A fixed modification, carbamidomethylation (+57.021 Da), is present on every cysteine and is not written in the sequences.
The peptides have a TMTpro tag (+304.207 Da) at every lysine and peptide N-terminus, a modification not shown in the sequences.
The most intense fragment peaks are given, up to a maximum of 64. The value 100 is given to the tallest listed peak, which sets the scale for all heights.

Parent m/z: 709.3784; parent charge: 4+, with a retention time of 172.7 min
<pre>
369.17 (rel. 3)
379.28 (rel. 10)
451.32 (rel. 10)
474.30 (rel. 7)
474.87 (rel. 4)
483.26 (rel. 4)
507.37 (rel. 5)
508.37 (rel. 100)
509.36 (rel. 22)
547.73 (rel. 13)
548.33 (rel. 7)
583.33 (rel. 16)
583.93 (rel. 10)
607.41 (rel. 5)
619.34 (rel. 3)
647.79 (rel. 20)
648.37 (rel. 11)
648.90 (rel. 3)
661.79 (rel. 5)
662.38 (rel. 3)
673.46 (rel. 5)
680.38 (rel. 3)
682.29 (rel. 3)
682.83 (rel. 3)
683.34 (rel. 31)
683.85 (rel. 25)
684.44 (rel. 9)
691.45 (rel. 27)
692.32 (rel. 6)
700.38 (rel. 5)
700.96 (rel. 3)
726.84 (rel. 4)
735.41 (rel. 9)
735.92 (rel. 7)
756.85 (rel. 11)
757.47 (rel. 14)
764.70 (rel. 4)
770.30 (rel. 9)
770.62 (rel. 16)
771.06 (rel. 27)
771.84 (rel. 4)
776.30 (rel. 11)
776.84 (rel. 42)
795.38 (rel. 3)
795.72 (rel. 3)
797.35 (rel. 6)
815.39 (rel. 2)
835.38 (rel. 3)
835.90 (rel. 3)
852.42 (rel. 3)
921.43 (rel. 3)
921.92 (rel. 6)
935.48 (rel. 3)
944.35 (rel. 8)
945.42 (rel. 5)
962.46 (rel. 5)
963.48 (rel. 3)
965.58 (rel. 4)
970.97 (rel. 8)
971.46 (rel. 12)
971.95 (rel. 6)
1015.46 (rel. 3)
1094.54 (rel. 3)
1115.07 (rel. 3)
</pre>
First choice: DFIATLEAEAFDDVVGETVGK
Posterior probability: 99%
Other possibilities: n/a
Theoretical neutral mass: 2833.4883 Da
Taxon: Homo sapiens
Measured neutral mass: 2833.484 Da
Stretches of unproven order: D1-I3, A4-T5, D12-V15, G16-T18
Interpreted peaks:
<pre>
369.17 (rel. 3) ?
379.28 (rel. 10) ?
451.32 (rel. 10) y1
474.30 (rel. 7) ?
474.87 (rel. 4) ?
483.26 (rel. 4) ?
507.37 (rel. 5) ?
508.37 (rel. 100) y2
509.36 (rel. 22) y2 isotope
547.73 (rel. 13) ?
548.33 (rel. 7) ?
583.33 (rel. 16) b8^2+
583.93 (rel. 10) ?
607.41 (rel. 5) y3
619.34 (rel. 3) ?
647.79 (rel. 20) ?
648.37 (rel. 11) ?
648.90 (rel. 3) ?
661.79 (rel. 5) ?
662.38 (rel. 3) ?
673.46 (rel. 5) ?
680.38 (rel. 3) b3
682.29 (rel. 3) ?
682.83 (rel. 3) ?
683.34 (rel. 31) b10^2+
683.85 (rel. 25) ?
684.44 (rel. 9) ?
691.45 (rel. 27) y4-NH3
692.32 (rel. 6) y4-NH3 isotope
700.38 (rel. 5) ?
700.96 (rel. 3) ?
726.84 (rel. 4) ?
735.41 (rel. 9) y11^2+
735.92 (rel. 7) ?
756.85 (rel. 11) b11^2+
757.47 (rel. 14) ?
764.70 (rel. 4) ?
770.30 (rel. 9) ?
770.62 (rel. 16) ?
771.06 (rel. 27) y12^2+
771.84 (rel. 4) ?
776.30 (rel. 11) ?
776.84 (rel. 42) ?
795.38 (rel. 3) ?
795.72 (rel. 3) ?
797.35 (rel. 6) ?
815.39 (rel. 2) ?
835.38 (rel. 3) ?
835.90 (rel. 3) ?
852.42 (rel. 3) b5
921.43 (rel. 3) ?
921.92 (rel. 6) ?
935.48 (rel. 3) y15^2+
944.35 (rel. 8) ?
945.42 (rel. 5) ?
962.46 (rel. 5) ?
963.48 (rel. 3) ?
965.58 (rel. 4) b6
970.97 (rel. 8) ?
971.46 (rel. 12) b15^2+
971.95 (rel. 6) ?
1015.46 (rel. 3) ?
1094.54 (rel. 3) b7
1115.07 (rel. 3) ?
</pre>

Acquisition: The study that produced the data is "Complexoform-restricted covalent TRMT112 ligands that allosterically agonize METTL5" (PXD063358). Organism: Homo sapiens. Conditions of this sample: strain: Ramos; material: cells; extract: streptavidin enrichment of probe-labelled proteins (protein-directed ABPP); method: TMT multiplex, MS3, Orbitrap; multiplexed conditions: DMSO or competitors FWG-1A, FWG-1B, FWG-2A, FWG-2B (50 µM, 3 h) followed by alkyne probes FWG-3A, FWG-3B, FWG-4A, FWG-4B (10 µM, 1 h); fraction: 06. Proteins were subjected to digestion with trypsin. Fragmentation: CID. Low-resolution MS/MS; allow 0.5 m/z on fragment masses.